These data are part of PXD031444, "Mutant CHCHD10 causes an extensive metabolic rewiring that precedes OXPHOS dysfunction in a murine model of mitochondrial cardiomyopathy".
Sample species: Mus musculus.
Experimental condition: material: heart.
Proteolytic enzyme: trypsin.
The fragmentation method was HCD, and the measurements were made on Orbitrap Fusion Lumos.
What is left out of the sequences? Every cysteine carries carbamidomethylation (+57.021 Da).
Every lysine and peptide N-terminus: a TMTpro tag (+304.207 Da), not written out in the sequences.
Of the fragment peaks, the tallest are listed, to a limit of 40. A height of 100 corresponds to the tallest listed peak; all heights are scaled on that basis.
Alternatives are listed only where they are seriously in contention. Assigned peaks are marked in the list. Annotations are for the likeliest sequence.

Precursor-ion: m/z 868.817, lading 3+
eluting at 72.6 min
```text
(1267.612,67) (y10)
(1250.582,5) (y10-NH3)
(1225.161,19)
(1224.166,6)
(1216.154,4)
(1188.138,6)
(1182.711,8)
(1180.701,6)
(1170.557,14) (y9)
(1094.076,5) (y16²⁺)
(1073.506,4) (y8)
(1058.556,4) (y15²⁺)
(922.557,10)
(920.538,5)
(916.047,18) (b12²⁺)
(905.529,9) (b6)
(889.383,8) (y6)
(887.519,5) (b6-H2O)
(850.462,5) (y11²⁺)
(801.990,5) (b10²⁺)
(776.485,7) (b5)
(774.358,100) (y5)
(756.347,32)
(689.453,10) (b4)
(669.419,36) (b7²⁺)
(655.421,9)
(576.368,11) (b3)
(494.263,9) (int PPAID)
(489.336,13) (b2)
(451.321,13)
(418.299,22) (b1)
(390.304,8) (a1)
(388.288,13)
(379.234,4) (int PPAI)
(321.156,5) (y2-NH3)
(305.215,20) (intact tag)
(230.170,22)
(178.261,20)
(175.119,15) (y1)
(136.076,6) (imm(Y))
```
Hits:
1. LASLSEKPPAIDW[Oxidation]AYYR | 0.70
Precursor neutral mass: 2603.429 Da